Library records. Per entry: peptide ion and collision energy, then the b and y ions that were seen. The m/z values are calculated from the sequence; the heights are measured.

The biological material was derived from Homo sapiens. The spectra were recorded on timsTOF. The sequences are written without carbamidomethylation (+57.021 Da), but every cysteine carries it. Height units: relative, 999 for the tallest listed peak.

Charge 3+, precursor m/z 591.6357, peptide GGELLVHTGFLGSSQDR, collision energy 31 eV
244.09 -> 255 (b3)
290.15 -> 183 (y2)
357.18 -> 203 (b4)
381.69 -> 318 (y7^2+)
404.22 -> 122 (b8^2+)
418.20 -> 203 (y3)
470.26 -> 147 (b5)
505.24 -> 216 (y4)
534.26 -> 135 (y10^2+)
562.81 -> 262 (b11^2+)
569.33 -> 165 (b6)
592.27 -> 453 (y5)
602.79 -> 422 (y11^2+)
649.29 -> 999 (y6)
652.32 -> 334 (y12^2+)
706.39 -> 180 (b7)
708.87 -> 697 (y13^2+)
762.37 -> 413 (y7)
765.41 -> 368 (y14^2+)
829.93 -> 368 (y15^2+)
864.46 -> 90 (b9)
909.44 -> 230 (y8)
966.46 -> 104 (y9)
1011.53 -> 151 (b10)
1067.51 -> 307 (y10)
1124.61 -> 198 (b11)
1181.63 -> 113 (b12)
1204.57 -> 113 (y11)

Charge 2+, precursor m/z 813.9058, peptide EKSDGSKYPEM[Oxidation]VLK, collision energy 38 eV
260.20 -> 690 (y2)
345.18 -> 738 (b3)
359.27 -> 999 (y3)
732.40 -> 738 (y6)
1268.55 -> 797 (b11)
1367.61 -> 369 (b12)

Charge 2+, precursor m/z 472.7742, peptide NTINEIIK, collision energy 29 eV
260.20 -> 154 (y2)
329.18 -> 315 (b3)
373.28 -> 245 (y3)
502.32 -> 282 (y4)
616.37 -> 999 (y5)
685.35 -> 124 (b6)
729.45 -> 640 (y6)
798.44 -> 141 (b7)
830.50 -> 124 (y7)